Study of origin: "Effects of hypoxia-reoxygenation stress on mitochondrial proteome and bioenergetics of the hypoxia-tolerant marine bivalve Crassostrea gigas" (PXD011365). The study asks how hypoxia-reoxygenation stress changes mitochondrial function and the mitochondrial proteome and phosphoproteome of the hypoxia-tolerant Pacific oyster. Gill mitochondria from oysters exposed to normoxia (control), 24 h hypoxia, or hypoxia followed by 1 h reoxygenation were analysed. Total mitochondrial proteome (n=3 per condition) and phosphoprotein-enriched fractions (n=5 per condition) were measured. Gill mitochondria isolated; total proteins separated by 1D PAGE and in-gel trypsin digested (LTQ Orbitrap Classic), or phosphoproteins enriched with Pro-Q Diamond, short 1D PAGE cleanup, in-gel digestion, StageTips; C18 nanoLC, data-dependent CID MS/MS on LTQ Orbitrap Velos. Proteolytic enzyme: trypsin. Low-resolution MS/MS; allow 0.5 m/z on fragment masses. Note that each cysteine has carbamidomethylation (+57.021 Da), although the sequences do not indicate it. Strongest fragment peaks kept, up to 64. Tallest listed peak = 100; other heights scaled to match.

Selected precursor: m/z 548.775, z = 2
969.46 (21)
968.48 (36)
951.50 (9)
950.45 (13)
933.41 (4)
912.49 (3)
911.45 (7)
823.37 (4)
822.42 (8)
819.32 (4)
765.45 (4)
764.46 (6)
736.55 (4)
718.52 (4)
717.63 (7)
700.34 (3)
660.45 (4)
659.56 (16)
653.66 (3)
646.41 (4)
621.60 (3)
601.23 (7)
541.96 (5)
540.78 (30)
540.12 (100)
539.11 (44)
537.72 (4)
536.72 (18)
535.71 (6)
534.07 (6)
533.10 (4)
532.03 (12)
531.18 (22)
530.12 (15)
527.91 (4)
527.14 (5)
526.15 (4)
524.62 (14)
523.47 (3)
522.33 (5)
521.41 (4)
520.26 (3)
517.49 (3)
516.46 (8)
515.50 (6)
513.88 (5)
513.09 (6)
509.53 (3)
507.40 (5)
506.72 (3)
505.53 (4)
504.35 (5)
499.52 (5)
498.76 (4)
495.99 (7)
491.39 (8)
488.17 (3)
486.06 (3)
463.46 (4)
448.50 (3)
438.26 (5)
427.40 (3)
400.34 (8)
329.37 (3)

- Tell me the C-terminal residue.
  Residue: lysine (K).

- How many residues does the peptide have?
  The peptide is 8 residues long.

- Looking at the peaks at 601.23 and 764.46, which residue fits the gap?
  Observed difference: 163.23. Matching residue: tyrosine (Y). Residue mass: 163.06.

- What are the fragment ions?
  [(438.26, "y3+ +YQK"), (601.23, "y4+ +Y"), (764.46, "y5+ +Y"), (911.45, "y6+ +F"), (968.48, "y7+ +G"), (659.56, "b5+"), (822.42, "b6+ +Y"), (950.45, "b7+ +Q"), (933.41, "b7-NH3+"), (540.12, "precursor-H2O++"), (660.45, "b5+ 13C"), (765.45, "y5+ 13C"), (823.37, "b6+ 13C"), (912.49, "y6+ 13C"), (951.50, "b7+ 13C"), (969.46, "y7+ 13C")]

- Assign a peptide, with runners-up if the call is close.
  KGFYYYQK
How sure: 99%
Other possibilities: none

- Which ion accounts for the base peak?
  m/z: 540.12 | Ion: precursor-H2O++ | Description: the whole peptide after loss of water

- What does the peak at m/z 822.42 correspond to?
  m/z 822.42 corresponds to b6+, i.e. the first 6 residues (KGFYYY), charge 1+.

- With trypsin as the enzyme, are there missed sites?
  1 left uncut: after K1.

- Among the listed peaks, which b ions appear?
  b5, b6 and b7.